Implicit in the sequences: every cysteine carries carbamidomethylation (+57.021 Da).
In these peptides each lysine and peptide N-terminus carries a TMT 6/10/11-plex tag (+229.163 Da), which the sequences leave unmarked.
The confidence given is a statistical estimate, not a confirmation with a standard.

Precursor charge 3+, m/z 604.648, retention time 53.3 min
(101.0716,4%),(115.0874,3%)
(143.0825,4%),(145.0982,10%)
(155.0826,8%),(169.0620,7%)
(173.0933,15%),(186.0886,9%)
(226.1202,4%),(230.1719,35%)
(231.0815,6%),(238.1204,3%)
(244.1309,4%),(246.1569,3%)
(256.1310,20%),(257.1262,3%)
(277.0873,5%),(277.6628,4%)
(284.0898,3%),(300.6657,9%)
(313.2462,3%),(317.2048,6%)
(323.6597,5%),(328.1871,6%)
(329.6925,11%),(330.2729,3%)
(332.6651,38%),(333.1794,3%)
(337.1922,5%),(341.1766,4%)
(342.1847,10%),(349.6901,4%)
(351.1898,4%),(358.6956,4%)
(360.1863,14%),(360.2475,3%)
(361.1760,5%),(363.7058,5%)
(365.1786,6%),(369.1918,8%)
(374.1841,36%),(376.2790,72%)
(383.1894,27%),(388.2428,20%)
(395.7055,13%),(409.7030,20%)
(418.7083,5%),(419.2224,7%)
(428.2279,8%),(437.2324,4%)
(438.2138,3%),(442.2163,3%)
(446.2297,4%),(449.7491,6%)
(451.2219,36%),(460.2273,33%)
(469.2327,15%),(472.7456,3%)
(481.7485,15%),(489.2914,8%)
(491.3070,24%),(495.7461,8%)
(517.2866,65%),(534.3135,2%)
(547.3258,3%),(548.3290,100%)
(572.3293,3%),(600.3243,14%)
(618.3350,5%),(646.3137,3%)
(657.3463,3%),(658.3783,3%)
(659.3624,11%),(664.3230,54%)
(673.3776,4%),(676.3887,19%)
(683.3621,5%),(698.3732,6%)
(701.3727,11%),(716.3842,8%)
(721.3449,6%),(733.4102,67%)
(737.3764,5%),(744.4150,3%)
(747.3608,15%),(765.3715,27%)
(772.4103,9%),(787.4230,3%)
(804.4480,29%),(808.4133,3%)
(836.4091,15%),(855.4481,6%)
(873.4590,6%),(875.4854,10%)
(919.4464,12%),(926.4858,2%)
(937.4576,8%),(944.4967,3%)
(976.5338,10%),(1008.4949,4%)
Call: SAEM(+15.99)TATAAGQGDK
Confidence in the match: almost certain, 99%
Alternative assignments: none
Mods: oxidation on M4
Elemental formula: C68[13C]8H128N18[15N]2O28S
From protein: Methyl-accepting chemotaxis sensory transducer (Dhaf_1373, B8G2B1)
Location: 341-354
Organism: Desulfitobacterium hafniense
Neutral mass: 1810.922 Da
Residues the ladder does not order: none
Identified fragments: 376.2790 y1 +K | 491.3070 y2 +D | 246.1569 y2++ | 548.3290 y3 +G | 676.3887 y4 +Q | 733.4102 y5 +G | 804.4480 y6 +A | 875.4854 y7 +A | 976.5338 y8 +T | 317.2048 b1 +S | 388.2428 b2 +A | 517.2866 b3 +E | 664.3230 b4 +M(+15.99) | 765.3715 b5 +T | 836.4091 b6 +A | 937.4576 b7 +T | 1008.4949 b8 +A | 658.3783 y4-H2O | 659.3624 y4-NH3 | 329.6925 y4-H2O++ | 716.3842 y5-NH3 | 358.6956 y5-NH3++ | 787.4230 y6-NH3 | 600.3243 b4-CH4SO | 646.3137 b4-H2O | 701.3727 b5-CH4SO | 747.3608 b5-H2O | 772.4103 b6-CH4SO | 873.4590 b7-CH4SO | 919.4464 b7-H2O | 944.4967 b8-CH4SO | 360.2475 a2 | 489.2914 a3 | 737.3764 a5 | 808.4133 a6 | 115.0874 AA-CO internal | 143.0825 AA internal | 145.0982 TA-CO internal | 155.0826 TA-H2O internal | 173.0933 TA internal | 186.0886 GQ internal | 226.1202 ATA-H2O internal | 244.1309 ATA internal | 257.1262 AGQ internal | 277.0873 EM(+15.99) internal | 101.0716 imm(Q) | 230.1719 tag ion

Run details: The sample originates from Desulfitobacterium hafniense DCB-2. The protease used was trypsin. Recorded with HCD fragmentation (instrument: Orbitrap Fusion Lumos).